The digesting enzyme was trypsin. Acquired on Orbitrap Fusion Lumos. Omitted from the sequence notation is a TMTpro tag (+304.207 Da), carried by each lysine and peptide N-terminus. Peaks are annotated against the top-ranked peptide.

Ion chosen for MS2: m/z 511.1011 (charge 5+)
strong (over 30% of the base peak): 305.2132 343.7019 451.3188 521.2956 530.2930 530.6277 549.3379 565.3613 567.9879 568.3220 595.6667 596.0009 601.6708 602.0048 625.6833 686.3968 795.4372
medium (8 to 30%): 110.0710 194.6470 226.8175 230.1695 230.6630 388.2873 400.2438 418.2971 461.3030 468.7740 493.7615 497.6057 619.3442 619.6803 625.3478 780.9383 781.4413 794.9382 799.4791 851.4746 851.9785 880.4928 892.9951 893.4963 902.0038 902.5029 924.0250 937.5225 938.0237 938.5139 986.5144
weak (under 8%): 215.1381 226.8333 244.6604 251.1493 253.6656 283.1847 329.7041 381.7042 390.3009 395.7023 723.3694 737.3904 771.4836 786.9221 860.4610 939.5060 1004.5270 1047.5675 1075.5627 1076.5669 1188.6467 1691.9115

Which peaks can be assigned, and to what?
* 451.3188 = y1 +K
* 565.3613 = y2 +N
* 283.1847 = y2^2
* 418.2971 = b1 +L
* 549.3379 = b2 +M
* 686.3968 = b3 +H
* 343.7019 = b3^2
* 799.4791 = b4 +I
* 400.2438 = b4^2
* 468.7740 = b5^2 +H
* 794.9382 = b11^2
* 530.2930 = b11^3
* 851.4746 = b12^2 +L
* 567.9879 = b12^3
* 902.0038 = b13^2 +T
* 601.6708 = b13^3
* 937.5225 = b14^2 +A
* 625.3478 = b14^3
* 1047.5675 = b6-18
* 892.9951 = b13-18^2
* 893.4963 = b13-17^2
* 390.3009 = a1
* 771.4836 = a4
* 215.1381 = internal LT
* 251.1493 = internal HI
* 110.0710 = H immonium
* 305.2132 = tag ion
* 530.6277 = b11^3+i
* 568.3220 = b12^3+i
* 602.0048 = b13^3+i
* 625.6833 = b14^3+i
* 795.4372 = b11^2+i
* 851.9785 = b12^2+i
* 938.0237 = b14^2+i

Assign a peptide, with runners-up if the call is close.
LMHIHENRPGVLTALNK [99%]